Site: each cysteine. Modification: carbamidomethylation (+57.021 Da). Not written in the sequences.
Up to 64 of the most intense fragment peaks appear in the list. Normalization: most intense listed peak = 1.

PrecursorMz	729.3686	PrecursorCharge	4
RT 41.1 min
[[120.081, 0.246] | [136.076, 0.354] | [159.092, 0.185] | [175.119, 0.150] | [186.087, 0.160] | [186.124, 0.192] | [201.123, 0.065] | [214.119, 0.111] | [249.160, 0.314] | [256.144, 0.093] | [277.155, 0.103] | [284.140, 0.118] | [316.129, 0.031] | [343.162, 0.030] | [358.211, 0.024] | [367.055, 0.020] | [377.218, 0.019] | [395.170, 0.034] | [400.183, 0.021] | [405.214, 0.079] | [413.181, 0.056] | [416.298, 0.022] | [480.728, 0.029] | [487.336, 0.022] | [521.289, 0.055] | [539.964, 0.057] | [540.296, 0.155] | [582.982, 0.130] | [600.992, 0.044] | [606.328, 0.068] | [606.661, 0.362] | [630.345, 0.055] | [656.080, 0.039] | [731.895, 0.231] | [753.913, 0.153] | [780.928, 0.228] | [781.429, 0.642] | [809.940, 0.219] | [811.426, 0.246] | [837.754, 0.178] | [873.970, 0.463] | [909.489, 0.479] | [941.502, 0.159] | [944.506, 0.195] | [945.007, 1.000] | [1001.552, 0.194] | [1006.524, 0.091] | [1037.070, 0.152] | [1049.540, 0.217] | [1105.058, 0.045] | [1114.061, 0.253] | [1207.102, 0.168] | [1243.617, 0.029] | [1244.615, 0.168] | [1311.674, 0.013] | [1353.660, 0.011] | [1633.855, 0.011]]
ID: YIQPWESEFIDSQRVWAEYALKR, 99%
Elemental formula: C136H196N34O38 | Calculated monoisotopic mass: 2913.4450 Da | Precursor mass error: +0.1 ppm | Intensity explained: 31% | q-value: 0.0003 | Order not shown by the fragments: Y1-I2, S7-E8, F9-I10, S12-Y19, L21-K22
Labelled peaks:
[[120.081, 0.246] "imm(F)" | [136.076, 0.354] "imm(Y)" | [159.092, 0.185] "imm(W)" | [175.119, 0.150] "y(1)" | [186.087, 0.160] "unknown" | [186.124, 0.192] "unknown" | [201.123, 0.065] "unknown" | [214.119, 0.111] "unknown" | [249.160, 0.314] "a(2)" | [256.144, 0.093] "unknown" | [277.155, 0.103] "b(2)" | [284.140, 0.118] "unknown" | [316.129, 0.031] "unknown" | [343.162, 0.030] "unknown" | [358.211, 0.024] "unknown" | [367.055, 0.020] "unknown" | [377.218, 0.019] "a(3)" | [395.170, 0.034] "PWE-H2O internal" | [400.183, 0.021] "unknown" | [405.214, 0.079] "b(3)" | [413.181, 0.056] "PWE internal" | [416.298, 0.022] "y(3)" | [480.728, 0.029] "unknown" | [487.336, 0.022] "y(4)" | [521.289, 0.055] "unknown" | [539.964, 0.057] "unknown" | [540.296, 0.155] "unknown" | [582.982, 0.130] "unknown" | [600.992, 0.044] "unknown" | [606.328, 0.068] "unknown" | [606.661, 0.362] "unknown" | [630.345, 0.055] "unknown" | [656.080, 0.039] "unknown" | [731.895, 0.231] "unknown" | [753.913, 0.153] "y(12) 2+" | [780.928, 0.228] "unknown" | [781.429, 0.642] "unknown" | [809.940, 0.219] "unknown" | [811.426, 0.246] "y(13) 2+" | [837.754, 0.178] "unknown" | [873.970, 0.463] "unknown" | [909.489, 0.479] "unknown" | [941.502, 0.159] "y(15) 2+" | [944.506, 0.195] "unknown" | [945.007, 1.000] "unknown" | [1001.552, 0.194] "unknown" | [1006.524, 0.091] "unknown" | [1037.070, 0.152] "unknown" | [1049.540, 0.217] "y(17) 2+" | [1105.058, 0.045] "y(18)-H2O 2+" | [1114.061, 0.253] "y(18) 2+" | [1207.102, 0.168] "y(19) 2+" | [1243.617, 0.029] "unknown" | [1244.615, 0.168] "unknown" | [1311.674, 0.013] "unknown" | [1353.660, 0.011] "unknown" | [1633.855, 0.011] "unknown"]

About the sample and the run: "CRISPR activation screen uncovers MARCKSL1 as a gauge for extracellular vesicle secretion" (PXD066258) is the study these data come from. Biological source: Homo sapiens. The study asks how cells balance plasma membrane budding and late endosome fusion in extracellular vesicle release, following up a CRISPRa screen that identified MARCKSL1 as a regulator of CD63 surface display. These runs are gel bands from TurboID proximity biotinylation pull-downs used to find MARCKSL1 interaction partners in human cells. Cleavage enzyme: trypsin. Fragmented using HCD.